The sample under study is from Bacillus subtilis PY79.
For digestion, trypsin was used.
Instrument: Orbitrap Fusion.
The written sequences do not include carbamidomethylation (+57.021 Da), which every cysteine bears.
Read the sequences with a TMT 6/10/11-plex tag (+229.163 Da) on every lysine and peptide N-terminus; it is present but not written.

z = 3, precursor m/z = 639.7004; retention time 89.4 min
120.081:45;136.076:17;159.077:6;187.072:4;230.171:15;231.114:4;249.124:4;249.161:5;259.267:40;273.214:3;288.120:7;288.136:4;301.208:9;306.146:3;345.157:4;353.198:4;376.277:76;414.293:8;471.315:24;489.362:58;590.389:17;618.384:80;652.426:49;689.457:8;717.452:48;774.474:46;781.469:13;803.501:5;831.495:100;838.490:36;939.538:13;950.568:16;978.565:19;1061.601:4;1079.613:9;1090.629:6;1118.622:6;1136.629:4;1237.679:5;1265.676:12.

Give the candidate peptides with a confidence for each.
ALGFVGGFTGEYIK
Match probability: 0.99

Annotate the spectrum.
120.081 immonium F, 136.076 immonium Y, 159.077 int. TG, 187.072 int. GE, 230.171 cleaved tag, 231.114 int. FT-18, 249.124 int. FT, 273.214 a1, 288.120 int. TGE, 288.136 int. GFT-18, 301.208 b1, 306.146 int. GFT, 376.277 y1, 414.293 b2, 471.315 b3, 489.362 y2, 590.389 a4, 618.384 b4, 652.426 y3, 689.457 a5, 717.452 b5, 774.474 b6, 781.469 y4, 803.501 a7, 831.495 b7, 838.490 y5, 939.538 y6, 950.568 a8, 978.565 b8, 1061.601 b9-18, 1079.613 b9, 1118.622 b10-18, 1136.629 b10, 1237.679 a11, 1265.676 b11

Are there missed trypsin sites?
There are none.

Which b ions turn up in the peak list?
b1, b2, b3, b4, b5, b6, b7, b8, b9, b10 and b11.